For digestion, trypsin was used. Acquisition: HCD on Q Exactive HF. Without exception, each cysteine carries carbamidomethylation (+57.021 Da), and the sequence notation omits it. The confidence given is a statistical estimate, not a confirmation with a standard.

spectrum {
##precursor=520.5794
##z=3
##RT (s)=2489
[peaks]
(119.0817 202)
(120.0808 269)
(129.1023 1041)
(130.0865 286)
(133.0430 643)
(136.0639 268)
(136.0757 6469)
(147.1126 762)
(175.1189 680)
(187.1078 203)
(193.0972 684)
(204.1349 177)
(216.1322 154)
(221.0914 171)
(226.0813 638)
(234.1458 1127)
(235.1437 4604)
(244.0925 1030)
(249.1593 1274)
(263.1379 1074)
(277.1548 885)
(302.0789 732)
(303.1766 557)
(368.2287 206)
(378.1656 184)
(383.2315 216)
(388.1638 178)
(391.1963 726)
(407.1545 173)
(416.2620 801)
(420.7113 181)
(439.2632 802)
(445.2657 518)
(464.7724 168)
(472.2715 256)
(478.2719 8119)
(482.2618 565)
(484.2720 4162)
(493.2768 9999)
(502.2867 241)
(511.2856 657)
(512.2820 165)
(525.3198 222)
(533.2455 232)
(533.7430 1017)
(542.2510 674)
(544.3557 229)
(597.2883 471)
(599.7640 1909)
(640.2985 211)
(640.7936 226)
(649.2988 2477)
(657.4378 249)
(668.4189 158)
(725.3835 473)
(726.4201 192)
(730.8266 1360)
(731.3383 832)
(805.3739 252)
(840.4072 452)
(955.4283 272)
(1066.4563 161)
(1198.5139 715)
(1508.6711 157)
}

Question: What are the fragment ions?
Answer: {"y1": 147.1126, "y2": 234.1458, "y4": 482.2618, "y5": 597.2883, "y6": 725.3835, "y7": 840.4072, "y7^2": 420.7113, "y8": 955.4283, "y9^2": 542.2510, "y10": 1198.5139, "y10^2": 599.7640, "y11^2": 649.2988, "y12^2": 730.8266, "b2": 263.1379, "y1-18": 129.1023, "y1-17": 130.0865, "y2-18": 216.1322, "y9-17": 1066.4563, "y9-18^2": 533.2455, "y9-17^2": 533.7430, "y11-18^2": 640.2985, "y11-17^2": 640.7936, "a2": 235.1437, "DQ internal": 244.0925, "YVD internal": 378.1656, "imm. F": 120.0808, "imm. Y": 136.0757}

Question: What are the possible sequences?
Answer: {"VYVDQDDKDTFSK": "99%"}

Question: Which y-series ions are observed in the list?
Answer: y1, y2, y4, y5, y6, y7, y8, y9, y10, y11 and y12.

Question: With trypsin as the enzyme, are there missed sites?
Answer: The enzyme failed to cut after K8, giving a count of 1.

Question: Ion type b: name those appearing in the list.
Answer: b2.